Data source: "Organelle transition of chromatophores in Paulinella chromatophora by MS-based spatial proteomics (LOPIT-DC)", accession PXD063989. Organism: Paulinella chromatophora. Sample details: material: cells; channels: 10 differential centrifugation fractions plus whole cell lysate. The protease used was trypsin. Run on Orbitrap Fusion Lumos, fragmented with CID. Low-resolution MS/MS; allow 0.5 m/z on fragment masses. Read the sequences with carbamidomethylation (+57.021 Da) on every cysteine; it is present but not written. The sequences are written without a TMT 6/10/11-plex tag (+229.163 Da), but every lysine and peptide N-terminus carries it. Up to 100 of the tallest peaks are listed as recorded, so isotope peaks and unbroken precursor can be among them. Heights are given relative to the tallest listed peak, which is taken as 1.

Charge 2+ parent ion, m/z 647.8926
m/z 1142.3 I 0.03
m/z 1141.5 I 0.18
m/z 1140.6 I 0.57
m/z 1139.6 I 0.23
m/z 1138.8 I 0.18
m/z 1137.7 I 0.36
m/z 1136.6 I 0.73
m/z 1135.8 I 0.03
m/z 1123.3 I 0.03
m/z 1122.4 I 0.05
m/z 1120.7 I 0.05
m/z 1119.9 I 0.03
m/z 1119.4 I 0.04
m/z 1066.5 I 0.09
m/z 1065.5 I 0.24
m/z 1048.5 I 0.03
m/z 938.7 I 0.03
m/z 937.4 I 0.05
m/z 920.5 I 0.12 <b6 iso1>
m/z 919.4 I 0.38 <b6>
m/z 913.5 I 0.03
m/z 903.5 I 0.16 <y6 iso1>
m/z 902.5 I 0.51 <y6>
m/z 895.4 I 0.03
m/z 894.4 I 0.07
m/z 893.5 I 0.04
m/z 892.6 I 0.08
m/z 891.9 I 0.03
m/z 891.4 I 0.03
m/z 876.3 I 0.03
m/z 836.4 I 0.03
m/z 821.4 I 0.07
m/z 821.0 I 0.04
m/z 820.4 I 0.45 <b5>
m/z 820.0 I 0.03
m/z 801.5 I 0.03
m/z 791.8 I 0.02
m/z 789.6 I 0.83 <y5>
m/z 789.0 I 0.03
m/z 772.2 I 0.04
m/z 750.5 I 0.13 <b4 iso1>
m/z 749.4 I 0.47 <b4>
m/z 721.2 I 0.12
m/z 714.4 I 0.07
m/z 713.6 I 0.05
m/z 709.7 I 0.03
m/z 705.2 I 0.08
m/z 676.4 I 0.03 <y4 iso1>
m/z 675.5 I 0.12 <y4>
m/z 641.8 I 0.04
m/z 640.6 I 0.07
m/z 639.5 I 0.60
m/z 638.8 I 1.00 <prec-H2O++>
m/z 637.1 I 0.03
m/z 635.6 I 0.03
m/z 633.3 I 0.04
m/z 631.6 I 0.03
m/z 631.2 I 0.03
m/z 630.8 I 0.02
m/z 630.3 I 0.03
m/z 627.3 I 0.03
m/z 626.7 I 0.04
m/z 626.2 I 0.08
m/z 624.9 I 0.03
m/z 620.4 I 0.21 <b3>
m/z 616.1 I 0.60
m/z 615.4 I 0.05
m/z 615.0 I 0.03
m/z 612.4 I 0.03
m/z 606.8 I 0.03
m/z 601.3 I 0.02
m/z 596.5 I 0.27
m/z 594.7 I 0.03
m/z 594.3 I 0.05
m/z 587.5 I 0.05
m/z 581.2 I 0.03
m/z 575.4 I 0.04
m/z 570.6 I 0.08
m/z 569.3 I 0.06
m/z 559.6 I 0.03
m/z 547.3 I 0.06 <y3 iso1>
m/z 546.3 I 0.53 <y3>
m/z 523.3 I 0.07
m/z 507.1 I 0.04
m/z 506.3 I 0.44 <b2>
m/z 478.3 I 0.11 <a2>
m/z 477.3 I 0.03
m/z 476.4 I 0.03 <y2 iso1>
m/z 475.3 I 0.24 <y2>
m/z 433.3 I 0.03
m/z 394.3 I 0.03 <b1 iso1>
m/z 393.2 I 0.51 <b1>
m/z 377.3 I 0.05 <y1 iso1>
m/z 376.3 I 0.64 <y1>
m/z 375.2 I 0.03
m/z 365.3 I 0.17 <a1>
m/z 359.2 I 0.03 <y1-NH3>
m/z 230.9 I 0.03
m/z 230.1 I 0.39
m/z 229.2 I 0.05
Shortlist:
#1 YINEAVK	99%
Molecular formula: C54[13C]8H101N11[15N]2O16
Error: +0.6 ppm
Intensity explained: 51%
Bond coverage: 6 of 6
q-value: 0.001
Order not fixed by the main ion series: none